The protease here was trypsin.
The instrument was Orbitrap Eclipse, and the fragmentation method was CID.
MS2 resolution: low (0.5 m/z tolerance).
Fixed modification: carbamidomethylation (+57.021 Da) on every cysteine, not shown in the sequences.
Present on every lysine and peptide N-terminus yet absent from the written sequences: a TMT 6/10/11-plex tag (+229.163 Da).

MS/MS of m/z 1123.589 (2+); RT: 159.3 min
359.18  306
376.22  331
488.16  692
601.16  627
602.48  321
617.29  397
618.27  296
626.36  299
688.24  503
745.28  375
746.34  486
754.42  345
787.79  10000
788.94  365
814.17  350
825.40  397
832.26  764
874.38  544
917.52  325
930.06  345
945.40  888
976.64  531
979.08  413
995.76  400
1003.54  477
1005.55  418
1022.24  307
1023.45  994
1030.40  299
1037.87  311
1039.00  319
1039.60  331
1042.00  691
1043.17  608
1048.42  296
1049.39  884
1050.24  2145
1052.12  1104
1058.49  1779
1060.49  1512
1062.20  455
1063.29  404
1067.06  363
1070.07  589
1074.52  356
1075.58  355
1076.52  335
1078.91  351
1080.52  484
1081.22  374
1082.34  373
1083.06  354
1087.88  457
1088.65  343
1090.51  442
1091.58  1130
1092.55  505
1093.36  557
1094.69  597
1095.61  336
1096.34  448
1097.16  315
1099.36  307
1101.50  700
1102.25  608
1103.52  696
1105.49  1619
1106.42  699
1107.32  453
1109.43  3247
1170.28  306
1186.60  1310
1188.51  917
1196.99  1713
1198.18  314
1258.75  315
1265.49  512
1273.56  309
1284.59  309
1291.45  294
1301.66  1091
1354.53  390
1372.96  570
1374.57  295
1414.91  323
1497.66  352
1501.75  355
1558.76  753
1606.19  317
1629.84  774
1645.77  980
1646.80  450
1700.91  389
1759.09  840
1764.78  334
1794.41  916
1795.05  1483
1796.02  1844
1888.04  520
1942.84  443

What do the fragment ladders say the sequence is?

At charge 2+, a precursor m/z of 1123.589 gives a neutral mass of 2245.163 Da.

Here is the y series, read from the C-terminus and starting from water plus a proton (19.018):
y 617.29: +598.27 = a gap, not read here
y 746.34: +129.05 = E
y 874.38: +128.04 = Q
y 1060.49: +186.11 = a gap consistent with W, or A + D, or E + G, or S + V
y 1188.51: +128.02 = Q
y 1301.66: +113.15 = L/I
y 1501.75: +200.09 = a gap consistent with A + E, or L/I + S, or T + V
y 1558.76: +57.01 = G
y 1645.77: +87.01 = S
y 1888.04: +242.27 = a gap consistent with E + L/I, or N + Q
MH+ - last y ion: 358.13 = E with the terminal +229.16

b series, N-terminal residue first, counted from a proton (1.007):
b1 359.18: +358.17 = E with the terminal +229.16
b2 488.16: +128.98 = E
b4 688.24: +200.08 = a gap consistent with A + E, or L/I + S, or T + V
b5 745.28: +57.04 = G
b7 945.40: +200.12 = a gap consistent with A + E, or L/I + S, or T + V
b8 1058.49: +113.09 = L/I
b9 1186.60: +128.11 = Q
b10 1273.56: +86.96 = S
b 1629.84: +356.28 = a gap, not read here
b 1700.91: +71.07 = A
Spacing between the final b ion and MH+ minus water: 527.25 = a gap, not read here

Joining the ladders at b 488.16 and y 1645.77: 113.25 = L/I
Joining the ladders at b 1273.56 and y 874.38: 99.24 = V

Sequence with mass gaps: EELSG[200.12]LQSVQEA[527.25]. Leu and Ile weigh the same, so both are written L.

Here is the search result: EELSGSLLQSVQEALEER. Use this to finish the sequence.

The gap of 200.12 is SL, calculated 200.116.
The gap of 527.25 is LEER, calculated 527.270.
Calculated mass 2245.164 Da; observed 2245.163 Da.

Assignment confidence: confident, 99%
Fragment annotation: 359.18 (b1), 488.16 (b2), 617.29 (y5), 688.24 (b4), 745.28 (b5), 746.34 (y6), 874.38 (y7), 917.52 (a7), 945.40 (b7), 1058.49 (b8), 1060.49 (y9), 1186.60 (b9), 1188.51 (y10), 1273.56 (b10), 1284.59 (y11-NH3), 1301.66 (y11), 1501.75 (y13), 1558.76 (y14), 1629.84 (b13), 1645.77 (y15), 1646.80 (y15 isotope), 1700.91 (b14), 1796.02 (b15-H2O), 1888.04 (y17)